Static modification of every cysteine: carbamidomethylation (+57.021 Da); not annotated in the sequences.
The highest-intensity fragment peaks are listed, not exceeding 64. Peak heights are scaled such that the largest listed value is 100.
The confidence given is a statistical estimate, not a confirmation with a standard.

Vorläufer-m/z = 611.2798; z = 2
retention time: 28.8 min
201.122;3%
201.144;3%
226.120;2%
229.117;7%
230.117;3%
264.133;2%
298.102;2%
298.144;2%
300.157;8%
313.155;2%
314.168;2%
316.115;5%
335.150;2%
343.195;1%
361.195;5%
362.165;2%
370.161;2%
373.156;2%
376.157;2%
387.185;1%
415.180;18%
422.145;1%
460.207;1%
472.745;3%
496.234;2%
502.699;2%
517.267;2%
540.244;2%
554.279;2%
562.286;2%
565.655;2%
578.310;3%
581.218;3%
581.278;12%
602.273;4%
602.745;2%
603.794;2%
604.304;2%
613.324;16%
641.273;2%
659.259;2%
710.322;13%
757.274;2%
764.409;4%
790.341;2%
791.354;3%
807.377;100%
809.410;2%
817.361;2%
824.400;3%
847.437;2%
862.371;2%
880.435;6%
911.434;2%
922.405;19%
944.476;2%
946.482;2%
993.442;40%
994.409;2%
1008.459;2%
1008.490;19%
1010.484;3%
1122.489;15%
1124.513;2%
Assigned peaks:
* 361.195 = y2 +WR
* 581.278 = y4 +GY
* 710.322 = y5 +E
* 807.377 = y6 +P
* 922.405 = y7 +D
* 993.442 = y8 +A
* 1122.489 = y9 +E
* 229.117 = b2 +VE
* 300.157 = b3 +A
* 415.180 = b4 +D
* 641.273 = b6 +PE
* 790.341 = y6-NH3
* 201.122 = a2
* 387.185 = a4
* 602.273 = p-H2O++
* 298.102 = internal-EAD-H2O
* 316.115 = internal-EAD
Putative peptide: VEADPEGYWR
Est. probability: 99%
PTMs: none
Calculated mass: 1220.5462 Da
Precursor mass error: -0.9 ppm
Matched intensity: 66%
Bonds covered: 7 of 9
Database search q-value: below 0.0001
Organism: Caulobacter vibrioides
Observed mass: 1220.545 Da
Residues the ladder does not order: G7-Y8, W9-R10

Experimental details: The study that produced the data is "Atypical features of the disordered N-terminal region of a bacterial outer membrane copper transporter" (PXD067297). Source species: Caulobacter vibrioides NA1000. Conditions of this sample: strain: NA1000; medium: PYE. The enzyme used for digestion was trypsin. The mass spectrometer was timsTOF Pro.